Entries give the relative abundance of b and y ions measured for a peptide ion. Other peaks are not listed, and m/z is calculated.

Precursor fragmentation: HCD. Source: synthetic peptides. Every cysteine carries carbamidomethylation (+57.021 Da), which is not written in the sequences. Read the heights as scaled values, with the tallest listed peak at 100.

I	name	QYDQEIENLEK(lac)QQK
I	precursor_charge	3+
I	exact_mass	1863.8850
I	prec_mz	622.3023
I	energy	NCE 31
1262.554	3% <b10>;
1088.558	12% <y8>;
1020.427	3% <b8>;
959.516	33% <y7>;
906.384	8% <b7>;
845.473	33% <y6>;
795.868	4% <b12 2+>;
787.389	3% <y12 2+>;
777.341	4% <b6>;
732.389	68% <y5>;
664.257	50% <b5>;
603.346	68% <y4>;
535.215	18% <b4>;
423.240	6% <y6 2+>;
407.156	34% <b3>;
403.230	21% <y3>;
366.698	1% <y5 2+>;
292.129	3% <b2>;
202.119	11% <y3 2+>;
147.113	100% <y1>

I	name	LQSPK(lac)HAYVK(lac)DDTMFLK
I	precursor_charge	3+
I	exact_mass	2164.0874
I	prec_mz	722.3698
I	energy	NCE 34
1539.751	23% <y12>;
1402.692	51% <y11>;
1331.655	56% <y10>;
1168.592	41% <y9>;
1096.579	11% <b9>;
1069.523	60% <y8>;
962.480	45% <y15 2+>;
918.964	30% <y14 2+>;
869.407	46% <y7>;
834.447	11% <b7>;
770.379	14% <y12 2+>;
754.380	28% <y6>;
639.353	26% <y5>;
584.800	9% <y9 2+>;
538.306	12% <y4>;
407.265	31% <y3>;
329.182	24% <b3>;
260.197	43% <y2>;
242.150	100% <b2>;
147.113	89% <y1>

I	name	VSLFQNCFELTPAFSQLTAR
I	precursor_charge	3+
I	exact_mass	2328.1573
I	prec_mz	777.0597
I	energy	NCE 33
1333.711	3% <y12>;
1125.503	7% <b9>;
1091.584	12% <y10>;
996.461	4% <b8>;
990.537	100% <y9>;
893.484	24% <y8>;
849.392	5% <b7>;
822.447	33% <y7>;
675.378	20% <y6>;
588.346	5% <y5>;
575.319	5% <b5>;
546.296	3% <y10 2+>;
495.772	21% <y9 2+>;
460.288	5% <y4>;
447.260	3% <b4>;
347.204	6% <y3>;
300.192	3% <b3>;
246.156	3% <y2>;
187.108	4% <b2>;
175.119	16% <y1>

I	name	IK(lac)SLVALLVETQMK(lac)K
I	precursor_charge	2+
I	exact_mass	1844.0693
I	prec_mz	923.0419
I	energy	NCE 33
1531.876	38% <y13>;
1444.844	13% <y12>;
1331.760	32% <y11>;
1232.692	73% <y10>;
1161.655	41% <y9>;
1048.571	43% <y8>;
935.487	51% <y7>;
836.418	39% <y6>;
797.513	8% <b7>;
707.376	50% <y5>;
613.392	6% <b5>;
606.328	20% <y4>;
514.324	14% <b4>;
478.269	33% <y3>;
401.239	83% <b3>;
347.229	43% <y2>;
314.207	100% <b2>;
147.113	23% <y1>

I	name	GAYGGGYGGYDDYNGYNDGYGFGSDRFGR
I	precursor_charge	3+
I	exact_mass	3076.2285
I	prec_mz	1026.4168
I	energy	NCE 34
1393.561	29% <y26 2+>;
1365.050	21% <y25 2+>;
1308.028	16% <y23 2+>;
1226.497	72% <y22 2+>;
1218.565	42% <y11>;
1197.986	11% <y21 2+>;
1087.944	17% <y19 2+>;
1030.430	36% <y18 2+>;
972.917	100% <y17 2+>;
891.385	15% <y16 2+>;
834.363	10% <y15 2+>;
609.786	86% <y11 2+>;
535.310	45% <y4>;
463.194	12% <b6>;
379.209	30% <y3>;
292.129	11% <b3>;
175.119	38% <y1>;
129.066	9% <b2>

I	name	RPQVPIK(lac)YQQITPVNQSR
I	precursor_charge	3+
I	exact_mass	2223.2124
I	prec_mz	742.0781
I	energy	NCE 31
1524.853	1% <b12>;
1333.686	2% <y11>;
1310.722	5% <b10>;
1182.663	13% <b9>;
1170.623	4% <y10>;
1054.604	24% <b8>;
1042.564	36% <y9>;
1025.558	6% <b17 2+>;
914.505	33% <y8>;
891.541	61% <b7>;
872.473	1% <y14 2+>;
801.421	100% <y7>;
767.405	2% <y12 2+>;
762.930	11% <b12 2+>;
712.406	4% <b11 2+>;
700.374	82% <y6>;
691.425	20% <b6>;
655.864	19% <b10 2+>;
603.321	5% <y5>;
591.835	22% <b9 2+>;
578.341	5% <b5>;
527.806	23% <b8 2+>;
504.252	16% <y4>;
481.288	22% <b4>;
446.274	28% <b7 2+>;
401.214	13% <y7 2+>;
390.210	3% <y3>;
382.220	1% <b3>;
350.690	15% <y6 2+>;
346.216	2% <b6 2+>;
289.674	1% <b5 2+>;
262.151	9% <y2>;
254.161	9% <b2>;
175.119	12% <y1>